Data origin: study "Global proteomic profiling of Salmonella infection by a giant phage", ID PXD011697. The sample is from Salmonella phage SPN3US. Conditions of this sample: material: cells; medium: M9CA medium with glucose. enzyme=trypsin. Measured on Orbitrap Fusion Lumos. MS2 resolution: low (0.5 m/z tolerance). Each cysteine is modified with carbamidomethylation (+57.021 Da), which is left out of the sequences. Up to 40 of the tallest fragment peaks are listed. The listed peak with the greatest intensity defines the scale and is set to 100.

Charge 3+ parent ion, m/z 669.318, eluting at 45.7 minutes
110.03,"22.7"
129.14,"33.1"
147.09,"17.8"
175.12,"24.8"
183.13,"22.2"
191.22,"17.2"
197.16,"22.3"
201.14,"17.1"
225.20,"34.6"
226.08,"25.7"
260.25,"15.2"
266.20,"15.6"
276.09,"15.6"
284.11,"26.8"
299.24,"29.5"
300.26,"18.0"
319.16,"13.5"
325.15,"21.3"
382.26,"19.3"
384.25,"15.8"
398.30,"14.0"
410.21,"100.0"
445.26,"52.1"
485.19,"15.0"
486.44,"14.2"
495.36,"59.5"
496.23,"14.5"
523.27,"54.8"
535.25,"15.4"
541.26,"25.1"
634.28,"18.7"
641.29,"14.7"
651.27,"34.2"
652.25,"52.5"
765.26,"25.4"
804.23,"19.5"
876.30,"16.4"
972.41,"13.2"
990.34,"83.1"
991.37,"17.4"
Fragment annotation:
129.14,y1-H2O
147.09,y1
201.14,a2 or y2-NH3
319.16,y3
325.15,b3-H2O
495.36,y9²⁺
535.25,y5
765.26,y7
804.23,b7
876.30,y8-NH3
990.34,y9
991.37,y9+i
Candidate sequences: {"EVNGEM(ox)QVIPQTETDTAK": "fairly high, 90%"}
Modifications: oxidation on M6
Calculated monoisotopic mass: 2004.9310 Da
From protein: Uncharacterized protein (SPN3US_0039, G5DED2)
Order not fixed by the main ion series: E1-Q7, V8-I9, P10-Q11, T12-E13, T14-D15, T16-A17